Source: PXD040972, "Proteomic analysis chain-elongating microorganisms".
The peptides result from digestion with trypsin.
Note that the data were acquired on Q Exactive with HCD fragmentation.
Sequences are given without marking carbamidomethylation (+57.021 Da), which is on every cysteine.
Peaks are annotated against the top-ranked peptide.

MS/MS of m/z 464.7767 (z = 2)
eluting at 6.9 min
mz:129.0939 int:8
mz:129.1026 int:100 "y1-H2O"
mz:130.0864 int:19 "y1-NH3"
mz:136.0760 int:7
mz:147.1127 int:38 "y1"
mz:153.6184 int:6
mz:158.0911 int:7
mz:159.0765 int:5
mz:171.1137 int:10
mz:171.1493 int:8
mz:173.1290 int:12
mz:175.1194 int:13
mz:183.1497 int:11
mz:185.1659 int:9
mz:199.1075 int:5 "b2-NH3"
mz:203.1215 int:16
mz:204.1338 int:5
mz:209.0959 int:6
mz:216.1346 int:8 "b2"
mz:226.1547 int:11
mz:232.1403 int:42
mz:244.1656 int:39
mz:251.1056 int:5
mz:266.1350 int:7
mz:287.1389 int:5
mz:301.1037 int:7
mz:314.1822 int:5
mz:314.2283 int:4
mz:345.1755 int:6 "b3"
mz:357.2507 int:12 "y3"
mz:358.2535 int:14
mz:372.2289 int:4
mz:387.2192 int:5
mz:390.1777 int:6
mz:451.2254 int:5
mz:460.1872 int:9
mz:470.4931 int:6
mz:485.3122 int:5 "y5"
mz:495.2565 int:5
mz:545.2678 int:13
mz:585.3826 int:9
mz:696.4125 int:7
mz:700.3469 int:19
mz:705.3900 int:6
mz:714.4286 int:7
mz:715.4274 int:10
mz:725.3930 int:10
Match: SKEVGAPIK (fairly confident)
Modifications: none; Elemental formula: C41H73N11O13; Theoretical neutral mass: 927.5389 Da; Precursor error: -0.1 ppm; Bonds covered: 5 of 8; Observed mass: 927.539 Da; Stretches of unproven order: S1-K2, G5-A6, P7-I8